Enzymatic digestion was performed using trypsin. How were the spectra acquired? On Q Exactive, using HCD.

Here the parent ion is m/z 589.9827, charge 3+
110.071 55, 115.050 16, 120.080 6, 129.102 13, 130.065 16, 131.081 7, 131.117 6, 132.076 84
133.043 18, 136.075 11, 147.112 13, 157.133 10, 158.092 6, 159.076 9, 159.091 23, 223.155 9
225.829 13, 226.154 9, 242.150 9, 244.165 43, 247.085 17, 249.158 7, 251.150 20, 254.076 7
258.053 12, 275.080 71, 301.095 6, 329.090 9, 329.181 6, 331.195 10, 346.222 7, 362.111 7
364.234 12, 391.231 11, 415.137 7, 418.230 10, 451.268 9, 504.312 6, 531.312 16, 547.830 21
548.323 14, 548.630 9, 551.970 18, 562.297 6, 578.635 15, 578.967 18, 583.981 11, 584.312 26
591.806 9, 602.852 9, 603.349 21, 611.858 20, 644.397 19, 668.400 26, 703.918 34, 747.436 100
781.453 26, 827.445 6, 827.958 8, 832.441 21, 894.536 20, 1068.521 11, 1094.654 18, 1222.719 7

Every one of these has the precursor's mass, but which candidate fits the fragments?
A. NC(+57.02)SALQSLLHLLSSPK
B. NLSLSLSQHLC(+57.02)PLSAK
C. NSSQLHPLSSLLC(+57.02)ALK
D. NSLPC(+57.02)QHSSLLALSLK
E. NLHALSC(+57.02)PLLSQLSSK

A, peptide NC(+57.02)SALQSLLHLLSSPK. How many b and y ions does each candidate match? 20 for A, 2 for B, 2 for C, 2 for D and 2 for E.

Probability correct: 0.99
Peaks accounted for: immonium H 110.071; y1-H2O 129.102; internal SA-CO 131.081; immonium C(cam) 133.043; y1 147.112; internal SA 159.076; internal LH-CO 223.155; y2-H2O 226.154; internal LQ 242.150; y2 244.165; a2 247.085; internal LH 251.150; b2-NH3 258.053; b2 275.080; internal LQS 329.181; y3 331.195; b3 362.111; internal LLH 364.234; y7++ 391.231; b4-H2O 415.137; y4 418.230; internal SLLH 451.268; y9++ 504.312; y5 531.312; y10++ 547.830; y15+++ 551.970; precursor-H2O+++ 583.981; precursor-NH3+++ 584.312; y11-H2O++ 602.852; y11-NH3++ 603.349; y11++ 611.858; y6 644.397; y12++ 668.400; y13++ 703.918; y14++ 747.436; y7 781.453; y15++ 827.445; y8 894.536; y10 1094.654; y11 1222.719